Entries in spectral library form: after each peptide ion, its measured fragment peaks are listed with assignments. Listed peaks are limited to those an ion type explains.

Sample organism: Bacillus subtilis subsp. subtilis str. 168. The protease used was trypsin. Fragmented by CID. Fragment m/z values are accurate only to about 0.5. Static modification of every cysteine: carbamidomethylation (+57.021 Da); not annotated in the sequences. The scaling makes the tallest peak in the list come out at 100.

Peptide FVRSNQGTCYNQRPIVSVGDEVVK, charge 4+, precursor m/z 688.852
572.36	35	y5-17
589.41	18	y5
646.45	94	y6
647.40	27	y6 isotope
664.34	71	b11(2+)
713.58	22	y13(2+)
745.56	22	y7
770.65	47	y14(2+)
806.65	19	b13(2+)
832.50	44	y8
833.51	20	y8 isotope
852.22	64	y15(2+)
890.27	67	b8
891.14	24	b8 isotope
911.74	30	b15(2+)
932.22	100	y16(2+)
1011.34	19	y18(2+)
Confidence: confident, 99%